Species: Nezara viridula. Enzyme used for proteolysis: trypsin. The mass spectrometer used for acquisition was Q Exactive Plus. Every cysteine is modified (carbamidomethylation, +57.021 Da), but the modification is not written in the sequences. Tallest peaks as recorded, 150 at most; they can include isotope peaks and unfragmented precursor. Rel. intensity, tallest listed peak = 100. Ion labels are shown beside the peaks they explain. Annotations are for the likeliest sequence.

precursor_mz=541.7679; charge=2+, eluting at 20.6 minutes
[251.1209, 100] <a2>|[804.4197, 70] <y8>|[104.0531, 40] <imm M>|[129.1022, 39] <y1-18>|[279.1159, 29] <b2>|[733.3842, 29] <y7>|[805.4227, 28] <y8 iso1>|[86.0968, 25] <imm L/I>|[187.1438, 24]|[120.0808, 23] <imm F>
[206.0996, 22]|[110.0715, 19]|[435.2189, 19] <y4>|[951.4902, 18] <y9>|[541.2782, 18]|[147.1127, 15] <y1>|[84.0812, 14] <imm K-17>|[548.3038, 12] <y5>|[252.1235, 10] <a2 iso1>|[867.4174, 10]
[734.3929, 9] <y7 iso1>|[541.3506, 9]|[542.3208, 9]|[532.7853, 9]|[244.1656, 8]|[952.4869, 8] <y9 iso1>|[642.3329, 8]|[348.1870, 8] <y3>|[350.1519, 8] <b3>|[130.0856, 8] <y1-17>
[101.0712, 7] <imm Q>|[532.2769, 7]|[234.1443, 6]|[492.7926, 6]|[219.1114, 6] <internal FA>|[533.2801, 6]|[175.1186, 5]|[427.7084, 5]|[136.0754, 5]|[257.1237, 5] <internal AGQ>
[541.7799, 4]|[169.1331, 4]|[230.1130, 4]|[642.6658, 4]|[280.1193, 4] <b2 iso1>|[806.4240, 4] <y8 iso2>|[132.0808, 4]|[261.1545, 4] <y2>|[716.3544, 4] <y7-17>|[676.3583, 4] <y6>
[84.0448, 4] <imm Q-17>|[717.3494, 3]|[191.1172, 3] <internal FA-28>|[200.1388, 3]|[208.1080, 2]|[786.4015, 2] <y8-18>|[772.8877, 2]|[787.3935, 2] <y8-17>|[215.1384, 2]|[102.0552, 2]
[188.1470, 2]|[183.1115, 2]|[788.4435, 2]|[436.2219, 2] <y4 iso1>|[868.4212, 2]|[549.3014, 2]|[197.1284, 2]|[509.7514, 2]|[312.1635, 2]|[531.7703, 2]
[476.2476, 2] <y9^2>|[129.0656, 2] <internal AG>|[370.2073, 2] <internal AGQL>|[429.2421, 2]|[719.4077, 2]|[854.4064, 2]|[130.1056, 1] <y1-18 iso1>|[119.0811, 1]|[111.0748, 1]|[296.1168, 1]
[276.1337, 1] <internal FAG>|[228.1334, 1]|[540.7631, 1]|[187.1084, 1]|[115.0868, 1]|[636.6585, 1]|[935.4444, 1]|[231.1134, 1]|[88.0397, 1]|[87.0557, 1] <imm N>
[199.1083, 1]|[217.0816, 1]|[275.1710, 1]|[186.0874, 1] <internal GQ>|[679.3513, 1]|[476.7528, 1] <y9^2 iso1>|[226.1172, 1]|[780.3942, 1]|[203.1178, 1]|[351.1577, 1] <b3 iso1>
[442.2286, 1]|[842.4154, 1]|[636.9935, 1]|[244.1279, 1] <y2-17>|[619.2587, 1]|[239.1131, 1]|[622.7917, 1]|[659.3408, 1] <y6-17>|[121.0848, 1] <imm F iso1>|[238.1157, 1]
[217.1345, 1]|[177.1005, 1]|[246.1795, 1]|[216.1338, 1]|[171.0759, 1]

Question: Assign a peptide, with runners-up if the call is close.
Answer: MFAGQLSSNK
Certainty: 99%